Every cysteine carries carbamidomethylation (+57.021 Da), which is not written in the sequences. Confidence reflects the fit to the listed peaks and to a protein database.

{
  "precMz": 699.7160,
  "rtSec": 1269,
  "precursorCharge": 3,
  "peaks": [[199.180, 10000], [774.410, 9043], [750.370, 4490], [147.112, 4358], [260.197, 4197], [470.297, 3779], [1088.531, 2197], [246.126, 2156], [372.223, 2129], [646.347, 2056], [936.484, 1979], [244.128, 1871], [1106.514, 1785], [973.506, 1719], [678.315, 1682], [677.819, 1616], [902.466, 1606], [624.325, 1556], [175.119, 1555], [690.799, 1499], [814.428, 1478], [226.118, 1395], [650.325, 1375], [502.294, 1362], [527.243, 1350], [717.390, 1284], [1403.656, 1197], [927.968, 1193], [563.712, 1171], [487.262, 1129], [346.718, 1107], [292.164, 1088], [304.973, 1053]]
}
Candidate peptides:
- LIKDKPDAKDAQGAGSGGGALK, 99%
PTMs: none
Chemical formula: C89H153N27O31
Calculated monoisotopic mass: 2096.1226 Da
Mass error: +1.7 ppm
Matched intensity: 72%
Bonds covered: 12 of 21
Stretches of unproven order: K3-D4, P6-K9, G15-S16, G17-A20
Fragment ions:
- 147.112: y1
- 199.180: a2
- 244.128: KD internal
- 260.197: y2
- 372.223: KDK internal
- 470.297: b4
- 487.262: y12(2+)
- 502.294: y6
- 527.243: PDAKD internal
- 624.325: y20(3+)
- 646.347: y8
- 717.390: y9
- 750.370: y17(2+)
- 774.410: y10
- 814.428: y18(2+)
- 902.466: y11
- 973.506: y12
- 1088.531: y13

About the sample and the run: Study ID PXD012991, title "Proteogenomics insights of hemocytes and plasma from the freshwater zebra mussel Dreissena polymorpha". The sample is from Dreissena polymorpha. Proteins were digested with trypsin. Run on Q Exactive.